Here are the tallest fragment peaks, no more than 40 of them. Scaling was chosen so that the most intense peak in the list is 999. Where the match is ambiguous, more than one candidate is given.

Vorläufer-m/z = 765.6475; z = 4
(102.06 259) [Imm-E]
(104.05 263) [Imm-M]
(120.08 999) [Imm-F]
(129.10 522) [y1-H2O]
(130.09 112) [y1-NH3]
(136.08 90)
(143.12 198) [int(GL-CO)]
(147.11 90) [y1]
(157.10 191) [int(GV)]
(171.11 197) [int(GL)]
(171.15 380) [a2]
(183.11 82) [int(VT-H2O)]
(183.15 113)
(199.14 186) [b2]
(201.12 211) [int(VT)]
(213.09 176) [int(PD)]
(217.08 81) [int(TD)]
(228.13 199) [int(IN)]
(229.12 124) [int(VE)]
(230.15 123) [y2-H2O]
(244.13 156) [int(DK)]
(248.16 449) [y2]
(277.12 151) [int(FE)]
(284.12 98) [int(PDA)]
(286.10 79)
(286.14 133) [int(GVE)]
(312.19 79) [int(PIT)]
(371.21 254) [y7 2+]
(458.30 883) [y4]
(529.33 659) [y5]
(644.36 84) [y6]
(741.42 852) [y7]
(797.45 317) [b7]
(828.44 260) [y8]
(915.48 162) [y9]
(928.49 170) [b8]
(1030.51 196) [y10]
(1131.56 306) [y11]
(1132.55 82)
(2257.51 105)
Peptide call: VVDKINQMFEGLGLGVEVTDSSPDAPITK (90%)
Chemical formula: C134H219N33O46S; Precursor mass error: +2.5 ppm; Matched intensity: 95%; Backbone bonds with an ion: 13 of 28; Protein match: VpsA (A0A191VM26); Position in protein: 75-103; Measured neutral mass: 3058.561 Da; Residues whose order the peaks leave open: D3-Q7, F9-V18, P26-I27

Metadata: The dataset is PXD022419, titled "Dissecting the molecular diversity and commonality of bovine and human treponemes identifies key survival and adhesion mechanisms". Conditions of this sample: material: cell pellet. The digestion used trypsin. Note that the instrument was Q Exactive.